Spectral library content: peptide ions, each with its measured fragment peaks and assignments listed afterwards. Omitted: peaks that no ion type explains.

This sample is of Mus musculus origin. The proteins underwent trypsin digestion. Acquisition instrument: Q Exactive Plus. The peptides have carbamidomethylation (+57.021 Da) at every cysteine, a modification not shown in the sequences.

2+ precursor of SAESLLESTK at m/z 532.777
MZ: 84.045; y: 83; ann: imm. E-18
MZ: 84.081; y: 19; ann: imm. K-17
MZ: 86.097; y: 54; ann: imm. L/I
MZ: 102.056; y: 42; ann: imm. E
MZ: 129.102; y: 37; ann: y1-18
MZ: 130.086; y: 4; ann: y1-17
MZ: 131.082; y: 100; ann: a2
MZ: 147.113; y: 13; ann: y1
MZ: 159.077; y: 67; ann: b2
MZ: 173.093; y: 8; ann: AE-28 internal
MZ: 173.128; y: 4; ann: SL-28 internal
MZ: 183.076; y: 5; ann: AE-18 internal
MZ: 199.071; y: 6; ann: ES-18 internal
MZ: 201.087; y: 11; ann: AE internal
MZ: 201.123; y: 6; ann: SL internal
MZ: 215.138; y: 10; ann: LE-28 internal
MZ: 217.082; y: 5; ann: ES internal
MZ: 243.134; y: 7; ann: LE internal
MZ: 248.161; y: 9; ann: y2
MZ: 270.109; y: 4; ann: b3-18
MZ: 288.120; y: 9; ann: b3
MZ: 312.156; y: 4; ann: ESL-18 internal
MZ: 330.166; y: 4; ann: ESL internal
MZ: 335.192; y: 29; ann: y3
MZ: 357.141; y: 5; ann: b4-18
MZ: 446.224; y: 10; ann: y4-18
MZ: 464.235; y: 27; ann: y4
MZ: 577.319; y: 32; ann: y5
MZ: 690.402; y: 16; ann: y6
MZ: 777.436; y: 43; ann: y7
MZ: 888.468; y: 11; ann: y8-18
MZ: 906.478; y: 29; ann: y8
MZ: 977.516; y: 4; ann: y9
Probability: 0.99

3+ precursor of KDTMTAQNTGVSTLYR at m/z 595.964
MZ: 129.102; y: 40; ann: GV-28 internal
MZ: 136.076; y: 48; ann: imm. Y
MZ: 157.097; y: 39; ann: GV internal
MZ: 158.091; y: 6; ann: y1-17
MZ: 175.119; y: 74; ann: y1
MZ: 244.130; y: 5; ann: b2
MZ: 338.182; y: 8; ann: y2
MZ: 451.267; y: 16; ann: y3
MZ: 552.315; y: 22; ann: y4
MZ: 559.254; y: 14; ann: b5-18
MZ: 577.270; y: 14; ann: b5
MZ: 630.288; y: 7; ann: b6-18
MZ: 639.346; y: 100; ann: y5
MZ: 648.299; y: 7; ann: b6
MZ: 738.416; y: 25; ann: y6
MZ: 758.352; y: 5; ann: b7-18
MZ: 776.366; y: 16; ann: b7
MZ: 795.433; y: 66; ann: y7
MZ: 890.414; y: 16; ann: b8
MZ: 896.485; y: 7; ann: y8
MZ: 993.507; y: 7; ann: y9-17
MZ: 1010.525; y: 8; ann: y9
Probability: 0.99

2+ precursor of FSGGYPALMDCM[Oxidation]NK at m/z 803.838
MZ: 120.081; y: 57; ann: imm. F
MZ: 129.102; y: 12; ann: y1-18
MZ: 133.043; y: 3; ann: imm. C(cam)
MZ: 136.075; y: 55; ann: imm. Y
MZ: 141.102; y: 3; ann: PA-28 internal
MZ: 147.112; y: 3; ann: y1
MZ: 169.097; y: 17; ann: PA internal
MZ: 202.082; y: 6; ann: SGG internal
MZ: 207.112; y: 17; ann: a2
MZ: 235.107; y: 12; ann: b2
MZ: 261.156; y: 3; ann: y2
MZ: 282.180; y: 15; ann: PAL internal
MZ: 292.129; y: 15; ann: b3
MZ: 321.154; y: 6; ann: a4
MZ: 349.150; y: 17; ann: b4
MZ: 365.146; y: 14; ann: SGGY internal
MZ: 484.218; y: 46; ann: a5
MZ: 494.202; y: 4; ann: b5-18
MZ: 504.225; y: 11; ann: y4-64
MZ: 512.212; y: 5; ann: b5
MZ: 548.237; y: 4; ann: y9^2
MZ: 568.217; y: 25; ann: y4
MZ: 619.248; y: 7; ann: y5-64
MZ: 683.243; y: 27; ann: y5
MZ: 750.291; y: 16; ann: y6-64
MZ: 814.285; y: 30; ann: y6
MZ: 927.377; y: 18; ann: y7
MZ: 934.414; y: 5; ann: y8-64
MZ: 998.414; y: 13; ann: y8
MZ: 1031.466; y: 75; ann: y9-64
MZ: 1095.461; y: 100; ann: y9
Probability: 0.99